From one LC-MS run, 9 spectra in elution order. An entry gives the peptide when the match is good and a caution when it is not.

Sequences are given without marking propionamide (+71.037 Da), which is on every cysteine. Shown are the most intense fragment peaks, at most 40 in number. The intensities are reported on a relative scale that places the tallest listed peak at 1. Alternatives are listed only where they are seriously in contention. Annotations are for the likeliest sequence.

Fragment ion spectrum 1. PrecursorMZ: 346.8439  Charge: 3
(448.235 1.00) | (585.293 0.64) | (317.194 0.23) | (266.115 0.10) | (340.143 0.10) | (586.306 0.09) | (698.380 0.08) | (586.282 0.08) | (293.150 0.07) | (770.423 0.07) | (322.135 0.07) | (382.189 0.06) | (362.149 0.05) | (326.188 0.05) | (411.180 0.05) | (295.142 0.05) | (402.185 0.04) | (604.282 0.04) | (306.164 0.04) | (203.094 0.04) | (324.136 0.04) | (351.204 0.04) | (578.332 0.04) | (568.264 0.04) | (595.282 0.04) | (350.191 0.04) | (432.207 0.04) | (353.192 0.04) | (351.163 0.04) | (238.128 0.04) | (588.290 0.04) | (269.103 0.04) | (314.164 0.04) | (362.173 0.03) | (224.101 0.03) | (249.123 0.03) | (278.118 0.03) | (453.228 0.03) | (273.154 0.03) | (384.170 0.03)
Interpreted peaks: {"317.19": "y(3) +AAR", "448.24": "y(4) +M", "585.29": "y(5) +H", "293.15": "y(5)²⁺", "698.38": "y(6) +L", "568.26": "y(5)-NH3", "340.14": "internal-HMA", "382.19": "internal-LHM", "411.18": "internal-HMAA", "453.23": "internal-ALHM"}
Peptide matches:
1. GET(-h2o)ALHMAAR [25%]
2. GE(-h2o)TALHMAAR [15%]
3. none of these [60%]
Positional isomers that this scan does not fully resolve.

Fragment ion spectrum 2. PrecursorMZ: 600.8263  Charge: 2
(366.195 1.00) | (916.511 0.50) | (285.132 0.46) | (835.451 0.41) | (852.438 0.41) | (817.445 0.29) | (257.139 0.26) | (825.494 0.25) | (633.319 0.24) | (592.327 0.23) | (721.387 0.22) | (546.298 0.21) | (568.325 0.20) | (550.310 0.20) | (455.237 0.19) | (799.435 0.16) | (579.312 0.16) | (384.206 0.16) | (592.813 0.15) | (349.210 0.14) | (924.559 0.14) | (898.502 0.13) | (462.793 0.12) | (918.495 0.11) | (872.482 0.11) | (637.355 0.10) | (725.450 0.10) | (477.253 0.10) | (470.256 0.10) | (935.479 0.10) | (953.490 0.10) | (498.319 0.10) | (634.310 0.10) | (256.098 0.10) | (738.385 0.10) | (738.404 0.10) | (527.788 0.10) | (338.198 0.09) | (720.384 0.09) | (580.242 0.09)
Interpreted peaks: {"349.21": "y(3) +TTK", "546.30": "y(5) +T(-h2o)N", "633.32": "y(6) +S", "817.45": "y(8) +AL", "916.51": "y(9) +V", "285.13": "b(2) +HF", "384.21": "b(3) +V", "455.24": "b(4) +A", "568.33": "b(5) +L", "738.39": "b(7) +ST(-h2o)", "852.44": "b(8) +N", "953.49": "b(9) +T", "477.25": "b(9)²⁺", "799.44": "y(8)-H2O", "898.50": "y(9)-H2O", "366.20": "b(3)-H2O", "550.31": "b(5)-H2O", "637.36": "b(6)-H2O", "720.38": "b(7)-H2O", "935.48": "b(9)-H2O", "257.14": "a(2)"}
Peptide matches:
1. HFVALST(-h2o)NTTK [55%]
2. HFVALS(-h2o)TNTTK [35%]
Positional isomers that this scan does not fully resolve.

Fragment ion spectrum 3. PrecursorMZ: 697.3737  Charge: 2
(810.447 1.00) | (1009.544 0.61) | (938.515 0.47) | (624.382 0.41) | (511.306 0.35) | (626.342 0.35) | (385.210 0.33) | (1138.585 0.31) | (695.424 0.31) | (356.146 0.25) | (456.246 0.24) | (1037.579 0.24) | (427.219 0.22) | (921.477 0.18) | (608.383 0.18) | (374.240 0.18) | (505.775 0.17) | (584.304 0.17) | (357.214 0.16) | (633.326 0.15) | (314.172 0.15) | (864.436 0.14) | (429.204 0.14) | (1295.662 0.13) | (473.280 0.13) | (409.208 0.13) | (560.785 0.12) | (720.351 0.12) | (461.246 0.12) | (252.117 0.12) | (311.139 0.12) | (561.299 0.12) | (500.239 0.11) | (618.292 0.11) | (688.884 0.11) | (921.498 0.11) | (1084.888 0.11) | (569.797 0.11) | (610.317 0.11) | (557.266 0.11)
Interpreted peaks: {"374.24": "y(3) +NIK", "624.38": "y(5) +LH", "695.42": "y(6) +A", "810.45": "y(7) +N(deam)", "938.52": "y(8) +Q", "1009.54": "y(9) +A", "1138.59": "y(10) +E", "569.80": "y(10)²⁺", "626.34": "y(11)²⁺ +L", "385.21": "b(4)", "456.25": "b(5) +A", "584.30": "b(6) +Q", "357.21": "y(3)-NH3", "921.48": "y(8)-NH3", "461.25": "y(8)-NH3²⁺", "560.79": "y(10)-H2O²⁺", "314.17": "internal-ALE"}
Peptide matches:
1. AALEAQN(deam)ALHNIK [99%]
Precursor error: -2.4 ppm | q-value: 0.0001 | Stretches of unproven order: L9-H10, N11-K13

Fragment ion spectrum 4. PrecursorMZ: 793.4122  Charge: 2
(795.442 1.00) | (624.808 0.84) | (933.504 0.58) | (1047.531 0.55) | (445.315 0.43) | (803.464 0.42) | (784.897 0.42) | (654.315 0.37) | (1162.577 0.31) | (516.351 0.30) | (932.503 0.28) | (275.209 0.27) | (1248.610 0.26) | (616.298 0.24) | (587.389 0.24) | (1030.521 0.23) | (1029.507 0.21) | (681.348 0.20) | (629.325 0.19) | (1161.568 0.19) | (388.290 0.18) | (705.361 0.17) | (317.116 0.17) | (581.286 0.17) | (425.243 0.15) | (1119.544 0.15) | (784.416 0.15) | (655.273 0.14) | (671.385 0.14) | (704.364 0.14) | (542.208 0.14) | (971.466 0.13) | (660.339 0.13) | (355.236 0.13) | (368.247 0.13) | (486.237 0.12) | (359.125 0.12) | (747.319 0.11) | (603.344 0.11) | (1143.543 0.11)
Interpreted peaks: {"275.21": "y(2) +KK", "388.29": "y(3) +L", "445.32": "y(4) +G", "516.35": "y(5) +A", "587.39": "y(6) +A", "803.46": "y(8) +SE", "932.50": "y(9) +E", "1047.53": "y(10) +D", "1161.57": "y(11) +N", "581.29": "y(11)²⁺", "1248.61": "y(12) +S", "624.81": "y(12)²⁺", "681.35": "y(13)²⁺ +L", "425.24": "b(4)", "654.32": "b(6) +ND", "1029.51": "y(10)-H2O", "1030.52": "y(10)-NH3", "616.30": "y(12)-NH3²⁺", "784.42": "precursor-H2O²⁺", "784.90": "precursor-NH3²⁺"}
Peptide matches:
1. (pyro)-ELLSNDESEAAGLKK [70%]
2. none of these [30%]

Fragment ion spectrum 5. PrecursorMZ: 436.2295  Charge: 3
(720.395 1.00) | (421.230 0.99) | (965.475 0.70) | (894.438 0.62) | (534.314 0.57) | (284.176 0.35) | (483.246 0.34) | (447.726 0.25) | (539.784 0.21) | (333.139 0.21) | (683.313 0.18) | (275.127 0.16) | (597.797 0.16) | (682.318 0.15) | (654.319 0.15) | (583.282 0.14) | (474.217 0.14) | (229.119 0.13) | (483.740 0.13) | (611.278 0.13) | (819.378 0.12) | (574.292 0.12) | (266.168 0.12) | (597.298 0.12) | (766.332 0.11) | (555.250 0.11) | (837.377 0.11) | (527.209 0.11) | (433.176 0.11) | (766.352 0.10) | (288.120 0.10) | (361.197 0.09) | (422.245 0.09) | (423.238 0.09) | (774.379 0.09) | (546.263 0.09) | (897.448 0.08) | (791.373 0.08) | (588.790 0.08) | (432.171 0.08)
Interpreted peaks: {"284.18": "y(2) +HK", "421.23": "y(3) +H", "534.31": "y(4) +I", "720.40": "y(5) +W", "894.44": "y(6) +C", "447.73": "y(6)²⁺", "965.48": "y(7) +A", "483.25": "y(7)²⁺", "539.78": "y(8)²⁺ +I", "597.30": "y(9)²⁺ +D", "229.12": "b(2) +LD", "588.79": "y(9)-NH3²⁺", "275.13": "internal-HH", "432.17": "internal-ACW", "474.22": "internal-CWI", "574.29": "internal-WIHH", "611.28": "internal-CWIH", "597.80": "y(9)²⁺ isotope"}
Peptide matches:
1. LDIACWIHHK [99%]
Precursor error: +1.1 ppm | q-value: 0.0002 | Stretches of unproven order: H9-K10

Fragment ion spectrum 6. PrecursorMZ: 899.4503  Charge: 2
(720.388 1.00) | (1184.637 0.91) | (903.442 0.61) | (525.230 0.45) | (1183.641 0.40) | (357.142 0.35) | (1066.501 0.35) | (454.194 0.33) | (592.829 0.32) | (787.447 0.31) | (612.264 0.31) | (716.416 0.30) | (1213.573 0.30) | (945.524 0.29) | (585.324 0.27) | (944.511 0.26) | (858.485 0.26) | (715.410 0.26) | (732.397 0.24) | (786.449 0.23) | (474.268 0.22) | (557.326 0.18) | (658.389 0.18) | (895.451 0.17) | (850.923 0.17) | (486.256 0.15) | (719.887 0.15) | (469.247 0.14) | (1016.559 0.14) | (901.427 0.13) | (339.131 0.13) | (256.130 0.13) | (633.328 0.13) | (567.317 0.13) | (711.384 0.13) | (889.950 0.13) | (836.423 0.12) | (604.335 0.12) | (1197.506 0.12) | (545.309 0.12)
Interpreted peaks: {"604.34": "y(6)", "903.44": "y(9) +PSD", "1066.50": "y(10) +Y", "1213.57": "y(11) +F", "486.26": "b(5)", "585.32": "b(6) +V", "732.40": "b(7) +F", "895.45": "b(8) +Y", "567.32": "b(6)-H2O", "557.33": "a(6)", "357.14": "internal-PSDG", "633.33": "internal-PTSTVF"}
Peptide matches:
1. VPTSTVFYPSDGVATEK [90%]
Precursor error: +1.6 ppm | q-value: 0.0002 | Stretches of unproven order: V1-T5, P9-D11, G12-K17

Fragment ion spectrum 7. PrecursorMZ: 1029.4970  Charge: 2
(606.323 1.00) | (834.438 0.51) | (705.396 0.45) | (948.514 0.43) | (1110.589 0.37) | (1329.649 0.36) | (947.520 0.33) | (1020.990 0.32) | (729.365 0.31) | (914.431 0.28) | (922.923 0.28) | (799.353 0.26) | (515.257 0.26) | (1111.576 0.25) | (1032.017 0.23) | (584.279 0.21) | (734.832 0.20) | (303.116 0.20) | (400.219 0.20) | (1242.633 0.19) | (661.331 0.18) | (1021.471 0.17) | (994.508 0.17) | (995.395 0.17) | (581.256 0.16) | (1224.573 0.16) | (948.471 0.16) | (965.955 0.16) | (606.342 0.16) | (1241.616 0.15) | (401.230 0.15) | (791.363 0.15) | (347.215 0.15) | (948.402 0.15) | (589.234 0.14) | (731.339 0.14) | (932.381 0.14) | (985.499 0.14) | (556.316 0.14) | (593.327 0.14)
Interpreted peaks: {"606.32": "y(5)", "705.40": "y(6) +V", "834.44": "y(7) +E", "947.52": "y(8) +L", "1110.59": "y(9) +Y", "1241.62": "y(10) +M", "400.22": "b(4)", "948.40": "b(9)", "1224.57": "b(11) +YL", "799.35": "b(8)-H2O", "1020.99": "precursor-NH3²⁺"}
Peptide matches:
1. TIGQDSQSMYLEVQYAPK [90%]
Precursor error: +0.9 ppm | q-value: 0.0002 | Stretches of unproven order: T1-Q4, D5-S8, Q14-K18

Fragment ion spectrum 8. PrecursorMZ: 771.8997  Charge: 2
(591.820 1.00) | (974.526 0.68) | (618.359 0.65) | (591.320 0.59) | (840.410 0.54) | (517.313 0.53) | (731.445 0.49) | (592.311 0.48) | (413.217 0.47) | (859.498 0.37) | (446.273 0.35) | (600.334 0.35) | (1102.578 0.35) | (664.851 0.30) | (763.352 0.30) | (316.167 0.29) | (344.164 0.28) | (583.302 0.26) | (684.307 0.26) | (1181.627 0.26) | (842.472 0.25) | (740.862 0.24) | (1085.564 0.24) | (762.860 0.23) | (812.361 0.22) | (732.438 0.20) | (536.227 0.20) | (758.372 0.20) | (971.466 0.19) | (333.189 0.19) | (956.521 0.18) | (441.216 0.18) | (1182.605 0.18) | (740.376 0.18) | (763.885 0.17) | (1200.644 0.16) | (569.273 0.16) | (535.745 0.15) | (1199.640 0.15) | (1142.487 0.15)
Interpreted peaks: {"333.19": "y(3) +TGR", "446.27": "y(4) +L", "517.31": "y(5) +A", "618.36": "y(6) +T", "731.45": "y(7) +L", "859.50": "y(8) +Q", "974.53": "y(9) +D", "1102.58": "y(10) +Q", "1199.64": "y(11) +P", "600.33": "y(11)²⁺", "344.16": "b(3) +VD(-h2o)F", "441.22": "b(4) +P", "569.27": "b(5) +Q", "684.31": "b(6) +D", "812.36": "b(7) +Q", "842.47": "y(8)-NH3", "956.52": "y(9)-H2O", "1085.56": "y(10)-NH3", "1181.63": "y(11)-H2O", "1182.61": "y(11)-NH3", "591.32": "y(11)-H2O²⁺", "591.82": "y(11)-NH3²⁺", "664.85": "y(12)-H2O²⁺", "316.17": "a(3)", "413.22": "a(4)", "1200.64": "y(11) isotope"}
Peptide matches:
1. VD(-h2o)FPQDQLTALTGR [75%]
2. none of these [25%]

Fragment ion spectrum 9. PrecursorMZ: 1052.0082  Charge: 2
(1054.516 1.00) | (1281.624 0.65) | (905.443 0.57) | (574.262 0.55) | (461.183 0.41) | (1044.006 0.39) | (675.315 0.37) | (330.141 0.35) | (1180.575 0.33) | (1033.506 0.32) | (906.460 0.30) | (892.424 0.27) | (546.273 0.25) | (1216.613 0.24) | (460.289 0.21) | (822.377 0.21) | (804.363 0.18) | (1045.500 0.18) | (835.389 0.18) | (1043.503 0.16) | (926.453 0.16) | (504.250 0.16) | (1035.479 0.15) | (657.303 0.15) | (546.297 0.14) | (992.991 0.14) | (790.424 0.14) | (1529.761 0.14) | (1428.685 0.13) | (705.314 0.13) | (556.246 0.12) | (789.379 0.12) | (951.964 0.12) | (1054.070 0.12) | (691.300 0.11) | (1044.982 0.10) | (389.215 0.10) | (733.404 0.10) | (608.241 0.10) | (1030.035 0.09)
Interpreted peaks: {"460.29": "y(4)", "733.40": "y(6) +CV", "790.42": "y(7) +G", "905.44": "y(8) +N(deam)", "1033.51": "y(9) +Q", "1180.58": "y(10) +F", "1281.62": "y(11) +T", "1428.69": "y(12) +F", "1529.76": "y(13) +T", "330.14": "b(3) +NSQ", "461.18": "b(4) +M", "574.26": "b(5) +I", "675.32": "b(6) +T", "822.38": "b(7) +F", "556.25": "b(5)-H2O", "657.30": "b(6)-H2O", "804.36": "b(7)-H2O", "546.27": "a(5)", "1043.50": "precursor-NH3²⁺", "1044.01": "precursor-NH3²⁺ isotope"}
Peptide matches:
1. NSQMITFTFQN(deam)GCVATLR [98%]
Precursor error: +4.4 ppm | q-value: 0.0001 | Stretches of unproven order: N1-Q3, C13-V14, A15-R18

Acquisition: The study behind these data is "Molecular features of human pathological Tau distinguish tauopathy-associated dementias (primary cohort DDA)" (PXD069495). Organism(s): Homo sapiens. Experimental condition: material: cerebral cortex; clinical group: chronic traumatic encephalopathy; extract: sarkosyl-insoluble fraction. Proteolysis was carried out with trypsin. Instrument used: timsTOF Pro.